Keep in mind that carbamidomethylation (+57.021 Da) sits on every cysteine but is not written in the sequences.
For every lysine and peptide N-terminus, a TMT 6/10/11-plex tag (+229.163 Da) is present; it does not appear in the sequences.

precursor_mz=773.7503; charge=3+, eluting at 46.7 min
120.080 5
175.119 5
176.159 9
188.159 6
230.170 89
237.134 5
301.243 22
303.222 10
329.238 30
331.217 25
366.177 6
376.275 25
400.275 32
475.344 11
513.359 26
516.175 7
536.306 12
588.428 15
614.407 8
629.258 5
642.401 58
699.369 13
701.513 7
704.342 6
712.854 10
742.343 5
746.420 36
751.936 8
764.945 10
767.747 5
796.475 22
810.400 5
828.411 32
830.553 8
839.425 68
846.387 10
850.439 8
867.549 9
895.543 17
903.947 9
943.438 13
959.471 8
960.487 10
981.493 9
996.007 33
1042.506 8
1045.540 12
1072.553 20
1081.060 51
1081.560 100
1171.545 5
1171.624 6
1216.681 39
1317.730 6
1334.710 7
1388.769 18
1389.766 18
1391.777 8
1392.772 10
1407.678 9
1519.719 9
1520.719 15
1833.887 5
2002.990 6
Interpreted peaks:
376.275,y1
536.306,y2
699.369,y3
828.411,y4
943.438,y5
1042.506,y6
1171.545,y7
712.854,y9²⁺
839.425,y12²⁺
903.947,y13²⁺
960.487,y14²⁺
996.007,y15²⁺
329.238,b1
400.275,b2
513.359,b3
642.401,b4
796.475,b6
895.543,b7
746.420,b12²⁺
810.400,y4-H2O
1407.678,y9-NH3
704.342,y9-NH3²⁺
301.243,a1
614.407,a4
867.549,a7
767.747,precursor-H2O³⁺
230.170,intact tag
Shortlist:
1. VAIEPGVPREVDEYCK (0.99)
PTMs: only the fixed ones
Calculated mass: 2318.2346 Da
Share of listed intensity explained: 55%
Bond coverage: 13 of 15
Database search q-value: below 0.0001
Protein: Sorbitol dehydrogenase (Sord, Q64442)
Residues: 92-107
Organism: Mus musculus
Order not shown by the fragments: P5-G6, P8-R9
Another precursor seems to contribute: TPCEEILVK, charge 2, m/z 773.95; its peaks: y2 475.344, y3 588.428, y4 701.513, y5 830.553, b5 846.387, b6 959.471, b7 1072.553, b8 1171.624, y8 1216.681

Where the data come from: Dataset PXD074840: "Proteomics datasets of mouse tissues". Sample organism: Mus musculus. The proteins were cleaved with trypsin. Instrument: Orbitrap Exploris 240; fragmentation: HCD.